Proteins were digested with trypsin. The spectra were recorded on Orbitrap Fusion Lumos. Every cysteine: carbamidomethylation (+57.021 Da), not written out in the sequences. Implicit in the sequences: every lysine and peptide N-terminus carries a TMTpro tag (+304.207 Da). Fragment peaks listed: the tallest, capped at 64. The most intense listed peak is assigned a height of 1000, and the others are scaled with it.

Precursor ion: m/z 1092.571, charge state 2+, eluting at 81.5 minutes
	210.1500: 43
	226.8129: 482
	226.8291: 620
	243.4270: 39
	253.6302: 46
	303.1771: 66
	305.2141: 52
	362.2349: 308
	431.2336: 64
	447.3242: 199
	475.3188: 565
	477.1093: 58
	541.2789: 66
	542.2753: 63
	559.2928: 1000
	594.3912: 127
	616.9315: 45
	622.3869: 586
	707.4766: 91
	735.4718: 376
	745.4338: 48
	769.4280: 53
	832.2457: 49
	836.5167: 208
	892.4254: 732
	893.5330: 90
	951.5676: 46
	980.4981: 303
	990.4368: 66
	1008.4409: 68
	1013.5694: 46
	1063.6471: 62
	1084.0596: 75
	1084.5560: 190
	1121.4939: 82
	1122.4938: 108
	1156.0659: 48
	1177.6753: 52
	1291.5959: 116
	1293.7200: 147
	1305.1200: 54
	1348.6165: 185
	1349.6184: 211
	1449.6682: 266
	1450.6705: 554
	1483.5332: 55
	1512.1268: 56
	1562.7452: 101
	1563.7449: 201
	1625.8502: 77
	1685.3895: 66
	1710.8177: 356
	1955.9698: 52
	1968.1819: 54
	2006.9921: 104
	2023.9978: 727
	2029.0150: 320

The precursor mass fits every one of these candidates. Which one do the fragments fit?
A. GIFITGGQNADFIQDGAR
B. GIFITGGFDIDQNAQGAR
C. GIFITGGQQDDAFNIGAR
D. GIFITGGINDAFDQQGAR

Final answer: D, GIFITGGINDAFDQQGAR. Matched b and y fragment ions: 11 for A, 12 for B, 11 for C and 18 for D.

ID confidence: 99%
What each peak is: {"y3 +GAR": 303.1771, "y4 +Q": 431.2336, "y5 +Q": 559.2928, "y8 +AFD": 892.4254, "y10 +ND": 1121.4939, "y12 +GI": 1291.5959, "y13 +G": 1348.6165, "y14 +T": 1449.6682, "y15 +I": 1562.7452, "b1 +G": 362.2349, "b2 +I": 475.3188, "b3 +F": 622.3869, "b4 +I": 735.4718, "b5 +T": 836.5167, "b6 +G": 893.5330, "b8 +GI": 1063.6471, "b9 +N": 1177.6753, "b13": 1625.8502, "a2": 447.3242, "a3": 594.3912, "a4": 707.4766, "parent-NH3²⁺": 1084.0596, "intact tag": 305.2141, "parent-NH3²⁺ M+1": 1084.5560, "y10 M+1": 1122.4938, "y13 M+1": 1349.6184}